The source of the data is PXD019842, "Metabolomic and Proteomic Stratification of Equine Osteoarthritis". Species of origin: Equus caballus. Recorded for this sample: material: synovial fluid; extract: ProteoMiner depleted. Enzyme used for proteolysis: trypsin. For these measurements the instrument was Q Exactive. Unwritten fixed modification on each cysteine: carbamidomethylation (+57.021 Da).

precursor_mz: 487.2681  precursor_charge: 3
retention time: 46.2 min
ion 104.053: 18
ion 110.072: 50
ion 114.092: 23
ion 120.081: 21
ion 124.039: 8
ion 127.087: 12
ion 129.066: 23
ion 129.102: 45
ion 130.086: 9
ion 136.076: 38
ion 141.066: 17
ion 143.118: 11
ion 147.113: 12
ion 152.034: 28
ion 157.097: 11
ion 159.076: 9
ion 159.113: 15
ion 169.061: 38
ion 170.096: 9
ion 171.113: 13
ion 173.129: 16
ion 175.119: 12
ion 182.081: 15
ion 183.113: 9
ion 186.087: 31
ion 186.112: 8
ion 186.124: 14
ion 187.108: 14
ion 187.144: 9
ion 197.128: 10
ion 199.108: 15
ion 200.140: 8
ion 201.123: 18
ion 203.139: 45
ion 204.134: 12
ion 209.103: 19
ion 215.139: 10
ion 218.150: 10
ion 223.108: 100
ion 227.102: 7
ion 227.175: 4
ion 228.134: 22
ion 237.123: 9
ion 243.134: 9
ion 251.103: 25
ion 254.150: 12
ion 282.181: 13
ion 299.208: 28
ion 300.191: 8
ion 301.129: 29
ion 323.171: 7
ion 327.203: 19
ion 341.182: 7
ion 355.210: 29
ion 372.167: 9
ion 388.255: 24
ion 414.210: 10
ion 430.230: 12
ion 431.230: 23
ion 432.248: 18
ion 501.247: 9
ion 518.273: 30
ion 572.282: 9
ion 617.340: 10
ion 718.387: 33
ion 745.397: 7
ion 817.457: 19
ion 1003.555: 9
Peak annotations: 147.113 y1 +K | 218.150 y2 +A | 355.210 y3 +H | 518.273 y4 +Y | 617.340 y5 +V | 718.387 y6 +T | 817.457 y7 +V | 1003.555 y9 +SV | 186.087 b2 +GQ | 129.102 y1-H2O | 130.086 y1-NH3 | 200.140 y2-H2O | 201.123 y2-NH3 | 501.247 y4-NH3 | 169.061 b2-NH3 | 282.181 internal-LSV-H2O | 300.191 internal-LSV | 372.167 internal-YHA | 110.072 immonium H | 136.076 immonium Y
Possible identities: {"GQGTLSVVTVYHAK": "99%"}
Precursor mass error: -0.4 ppm | Matched intensity: 34% | Bond coverage: 9 of 13 | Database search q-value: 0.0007 | Order taken from the database: G1-Q2, G3-L5, S6-V7